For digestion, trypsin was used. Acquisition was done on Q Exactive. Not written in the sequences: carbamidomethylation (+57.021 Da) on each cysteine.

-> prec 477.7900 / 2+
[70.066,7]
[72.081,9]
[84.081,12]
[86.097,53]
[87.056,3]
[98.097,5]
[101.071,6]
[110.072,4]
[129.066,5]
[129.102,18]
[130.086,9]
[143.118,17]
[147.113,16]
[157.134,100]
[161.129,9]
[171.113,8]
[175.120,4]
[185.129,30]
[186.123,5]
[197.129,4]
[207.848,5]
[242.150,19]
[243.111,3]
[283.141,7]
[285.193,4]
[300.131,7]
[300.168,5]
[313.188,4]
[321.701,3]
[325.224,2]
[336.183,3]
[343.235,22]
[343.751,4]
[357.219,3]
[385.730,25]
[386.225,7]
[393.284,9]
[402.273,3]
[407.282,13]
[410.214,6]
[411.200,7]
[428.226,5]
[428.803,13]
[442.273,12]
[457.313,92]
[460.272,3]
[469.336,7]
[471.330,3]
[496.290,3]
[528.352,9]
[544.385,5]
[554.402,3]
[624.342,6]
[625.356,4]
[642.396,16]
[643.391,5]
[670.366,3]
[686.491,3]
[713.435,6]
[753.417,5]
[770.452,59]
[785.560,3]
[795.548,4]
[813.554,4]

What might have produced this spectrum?
ALGANGKPVK [0.99]

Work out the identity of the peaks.
imm. P 70.07, imm. V 72.08, imm. K-NH3 84.08, imm. L/I 86.10, imm. N 87.06, GA-CO internal 101.07, GA internal 129.07, y1-H2O+ 129.10, y1-NH3+ 130.09, LG-CO internal 143.12, y1+ 147.11, a2+ 157.13, LG internal 171.11, b2+ 185.13, GK internal 186.12, PV internal 197.13, b3+ 242.15, GAN internal 243.11, a4+ 285.19, GANG internal 300.13, NGK internal 300.17, b4+ 313.19, y6++ 321.70, y3-H2O+ 325.22, y3+ 343.24, y7++ 357.22, y8++ 385.73, y9++ 442.27, y4+ 471.33, y5+ 528.35, y6+ 642.40, y7+ 713.44, y8+ 770.45

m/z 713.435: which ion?
Ion: y7+. m/z: 713.435. Corresponds to the last 7 residues (ANGKPVK), charge 1+.

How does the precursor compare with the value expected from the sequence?
We calculate m/z 477.7902, so the error is -0.4 ppm.